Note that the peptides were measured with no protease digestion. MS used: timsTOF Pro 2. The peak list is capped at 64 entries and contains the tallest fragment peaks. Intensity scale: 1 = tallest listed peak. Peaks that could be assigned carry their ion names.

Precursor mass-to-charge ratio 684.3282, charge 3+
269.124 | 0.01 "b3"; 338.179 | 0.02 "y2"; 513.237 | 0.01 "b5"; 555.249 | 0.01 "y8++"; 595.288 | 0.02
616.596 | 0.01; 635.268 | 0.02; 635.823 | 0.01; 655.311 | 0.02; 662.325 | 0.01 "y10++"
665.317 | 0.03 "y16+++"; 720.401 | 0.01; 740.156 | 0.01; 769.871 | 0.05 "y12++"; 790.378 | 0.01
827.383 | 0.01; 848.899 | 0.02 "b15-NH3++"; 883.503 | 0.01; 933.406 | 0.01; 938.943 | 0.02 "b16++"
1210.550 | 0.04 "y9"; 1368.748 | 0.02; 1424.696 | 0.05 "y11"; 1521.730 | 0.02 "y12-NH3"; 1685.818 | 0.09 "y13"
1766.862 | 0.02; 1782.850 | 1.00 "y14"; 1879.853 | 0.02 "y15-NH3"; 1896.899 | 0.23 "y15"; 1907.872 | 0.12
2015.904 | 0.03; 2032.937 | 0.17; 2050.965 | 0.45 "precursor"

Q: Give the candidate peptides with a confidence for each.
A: GPNPFNTLTDRELEEYR
Confidence in the match: very strong, 99%
Runners-up: none close